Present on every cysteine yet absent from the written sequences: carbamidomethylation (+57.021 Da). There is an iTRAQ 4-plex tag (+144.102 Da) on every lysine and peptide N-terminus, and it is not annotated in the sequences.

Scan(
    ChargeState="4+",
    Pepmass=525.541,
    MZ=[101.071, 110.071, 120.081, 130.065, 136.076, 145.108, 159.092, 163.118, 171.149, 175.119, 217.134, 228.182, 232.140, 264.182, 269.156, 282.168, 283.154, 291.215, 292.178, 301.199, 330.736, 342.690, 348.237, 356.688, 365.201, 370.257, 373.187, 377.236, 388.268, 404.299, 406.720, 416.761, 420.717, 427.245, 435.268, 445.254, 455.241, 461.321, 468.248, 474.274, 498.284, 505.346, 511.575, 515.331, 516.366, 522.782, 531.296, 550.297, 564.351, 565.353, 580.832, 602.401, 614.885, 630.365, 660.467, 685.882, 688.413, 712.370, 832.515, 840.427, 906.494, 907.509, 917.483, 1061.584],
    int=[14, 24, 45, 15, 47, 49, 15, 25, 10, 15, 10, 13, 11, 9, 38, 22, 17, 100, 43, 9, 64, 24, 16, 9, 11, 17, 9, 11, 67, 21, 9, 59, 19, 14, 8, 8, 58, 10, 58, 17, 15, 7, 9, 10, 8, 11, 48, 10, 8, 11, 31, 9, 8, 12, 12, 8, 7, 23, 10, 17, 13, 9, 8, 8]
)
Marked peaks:
ion	m/z
y1 +K	291.215
y2 +P	388.268
y3 +K	660.467
y3++	330.736
y5 +GD	832.515
y5++	416.761
y6++ +D	474.274
y7 +N	1061.584
y7++	531.296
y8++ +V	580.832
y9++ +V	630.365
b1 +H	282.168
b2 +W	468.248
b3++ +P	283.154
b4 +F	712.370
b4++	356.688
b5 +Q	840.427
b5++	420.717
y2-H2O	370.257
y7-NH3++	522.782
y10-NH3++	685.882
internal PFQ	373.187
internal GDK	445.254
immonium Q	101.071
immonium H	110.071
immonium F	120.081
immonium W	159.092
cleaved tag	145.108
Candidates, best first:
* HWPFQVVNDGDKPK (prob. 99%)
Molecular formula: C89[13C]9H147N24[15N]3O24; Calculated mass: 2098.1325 Da; Matched intensity: 59%; Bonds covered: 12 of 13; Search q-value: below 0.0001; Order not fixed by the main ion series: G10-D11

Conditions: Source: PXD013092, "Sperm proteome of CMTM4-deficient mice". This one is from Mus musculus. Sample details: material: sperm; itraq mix: Cmtm4 knockout and wild type. Peptides were produced with trypsin as the protease. Tandem mass spectra were obtained on Q Exactive.